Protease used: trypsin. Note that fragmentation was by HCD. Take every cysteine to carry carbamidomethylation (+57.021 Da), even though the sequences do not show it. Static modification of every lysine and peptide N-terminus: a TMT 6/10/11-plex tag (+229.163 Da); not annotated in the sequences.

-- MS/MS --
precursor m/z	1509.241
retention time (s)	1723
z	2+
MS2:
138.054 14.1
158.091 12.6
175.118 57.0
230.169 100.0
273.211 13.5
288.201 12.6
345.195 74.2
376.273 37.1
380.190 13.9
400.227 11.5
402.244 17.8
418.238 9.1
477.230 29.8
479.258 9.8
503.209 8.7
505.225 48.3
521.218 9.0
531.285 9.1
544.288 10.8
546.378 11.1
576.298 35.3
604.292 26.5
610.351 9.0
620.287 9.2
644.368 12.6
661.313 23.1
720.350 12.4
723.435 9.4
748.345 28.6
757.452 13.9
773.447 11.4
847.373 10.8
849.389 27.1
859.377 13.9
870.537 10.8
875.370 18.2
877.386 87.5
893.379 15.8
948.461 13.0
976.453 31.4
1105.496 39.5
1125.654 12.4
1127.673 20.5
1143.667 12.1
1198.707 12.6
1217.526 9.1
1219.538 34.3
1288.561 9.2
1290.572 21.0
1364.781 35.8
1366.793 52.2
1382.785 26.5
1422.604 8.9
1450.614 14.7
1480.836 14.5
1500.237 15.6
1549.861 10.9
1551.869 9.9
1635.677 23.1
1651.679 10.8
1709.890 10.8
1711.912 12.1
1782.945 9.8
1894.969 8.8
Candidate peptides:
1. DCVGSEVENACANP(+15.99)AAGTVILLENLR [0.40]
Precursor neutral mass: 3016.467 Da
Marked peaks: y1 175.118; y2 288.201; y3 402.244; y4 531.285; y5 644.368; y6 757.452; y7 870.537; y10 1127.673; y11 1198.707; y13 1382.785; b1 345.195; b2 505.225; b3 604.292; b4 661.313; b5 748.345; b6 877.386; b7 976.453; b8 1105.496; b9 1219.538; b10 1290.572; b11 1450.614; b13 1635.677; y1-NH3 158.091; y13-H2O 1364.781; y15-H2O 1549.861; y16-H2O 1709.890; y18-H2O 1894.969; b6-H2O 859.377; a2 477.230; a3 576.298; a5 720.350; a6 849.389; a7 948.461; a11 1422.604; prec-H2O^2 1500.237; intact tag 230.169